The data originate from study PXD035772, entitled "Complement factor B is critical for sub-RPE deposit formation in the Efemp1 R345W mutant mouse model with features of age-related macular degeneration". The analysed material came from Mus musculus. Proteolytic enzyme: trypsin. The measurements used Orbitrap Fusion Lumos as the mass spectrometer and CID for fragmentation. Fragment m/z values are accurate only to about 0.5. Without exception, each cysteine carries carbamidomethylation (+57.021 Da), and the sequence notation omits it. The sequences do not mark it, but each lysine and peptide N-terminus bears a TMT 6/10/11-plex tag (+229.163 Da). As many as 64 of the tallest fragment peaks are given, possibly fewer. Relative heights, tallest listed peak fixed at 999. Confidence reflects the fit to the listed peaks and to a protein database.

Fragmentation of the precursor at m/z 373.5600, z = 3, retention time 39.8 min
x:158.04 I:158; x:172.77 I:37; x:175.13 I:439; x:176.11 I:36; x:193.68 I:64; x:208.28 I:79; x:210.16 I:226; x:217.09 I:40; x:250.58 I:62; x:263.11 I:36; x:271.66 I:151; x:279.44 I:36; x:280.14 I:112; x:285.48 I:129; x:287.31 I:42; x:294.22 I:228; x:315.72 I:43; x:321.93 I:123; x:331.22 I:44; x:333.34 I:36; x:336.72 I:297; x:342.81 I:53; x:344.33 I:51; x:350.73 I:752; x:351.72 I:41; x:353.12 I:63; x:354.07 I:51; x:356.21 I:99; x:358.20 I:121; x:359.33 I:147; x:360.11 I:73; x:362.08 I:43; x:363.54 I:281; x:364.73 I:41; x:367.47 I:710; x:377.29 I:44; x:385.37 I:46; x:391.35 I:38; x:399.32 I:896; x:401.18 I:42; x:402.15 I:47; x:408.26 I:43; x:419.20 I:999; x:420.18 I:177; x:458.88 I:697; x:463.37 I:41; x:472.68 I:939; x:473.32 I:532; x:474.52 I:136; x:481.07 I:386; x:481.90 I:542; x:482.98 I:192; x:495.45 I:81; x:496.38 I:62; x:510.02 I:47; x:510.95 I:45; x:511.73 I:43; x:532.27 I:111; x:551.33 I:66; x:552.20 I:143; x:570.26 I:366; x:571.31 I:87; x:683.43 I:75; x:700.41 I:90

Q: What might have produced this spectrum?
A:
- RGGSLPFR (secure)

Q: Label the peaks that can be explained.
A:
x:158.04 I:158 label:y(1)-NH3; x:172.77 I:37 label:n/a; x:175.13 I:439 label:y(1); x:176.11 I:36 label:n/a; x:193.68 I:64 label:n/a; x:208.28 I:79 label:n/a; x:210.16 I:226 label:y(3)²⁺; x:217.09 I:40 label:n/a; x:250.58 I:62 label:n/a; x:263.11 I:36 label:n/a; x:271.66 I:151 label:n/a; x:279.44 I:36 label:n/a; x:280.14 I:112 label:n/a; x:285.48 I:129 label:n/a; x:287.31 I:42 label:n/a; x:294.22 I:228 label:b(4)²⁺; x:315.72 I:43 label:n/a; x:321.93 I:123 label:y(2); x:331.22 I:44 label:n/a; x:333.34 I:36 label:n/a; x:336.72 I:297 label:n/a; x:342.81 I:53 label:n/a; x:344.33 I:51 label:n/a; x:350.73 I:752 label:b(5)²⁺; x:351.72 I:41 label:n/a; x:353.12 I:63 label:n/a; x:354.07 I:51 label:n/a; x:356.21 I:99 label:n/a; x:358.20 I:121 label:a(1) or y(7)-H2O²⁺; x:359.33 I:147 label:n/a; x:360.11 I:73 label:n/a; x:362.08 I:43 label:n/a; x:363.54 I:281 label:n/a; x:364.73 I:41 label:n/a; x:367.47 I:710 label:y(7)²⁺; x:377.29 I:44 label:n/a; x:385.37 I:46 label:n/a; x:391.35 I:38 label:n/a; x:399.32 I:896 label:b(6)²⁺; x:401.18 I:42 label:n/a; x:402.15 I:47 label:n/a; x:408.26 I:43 label:n/a; x:419.20 I:999 label:y(3); x:420.18 I:177 label:y(3) 13C; x:458.88 I:697 label:n/a; x:463.37 I:41 label:n/a; x:472.68 I:939 label:b(7)²⁺; x:473.32 I:532 label:n/a; x:474.52 I:136 label:n/a; x:481.07 I:386 label:n/a; x:481.90 I:542 label:n/a; x:482.98 I:192 label:n/a; x:495.45 I:81 label:n/a; x:496.38 I:62 label:n/a; x:510.02 I:47 label:n/a; x:510.95 I:45 label:n/a; x:511.73 I:43 label:n/a; x:532.27 I:111 label:y(4); x:551.33 I:66 label:n/a; x:552.20 I:143 label:n/a; x:570.26 I:366 label:n/a; x:571.31 I:87 label:n/a; x:683.43 I:75 label:n/a; x:700.41 I:90 label:b(5)

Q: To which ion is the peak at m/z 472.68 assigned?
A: It is b(7)²⁺ at m/z 472.68: the first 7 residues (RGGSLPF), charge 2+.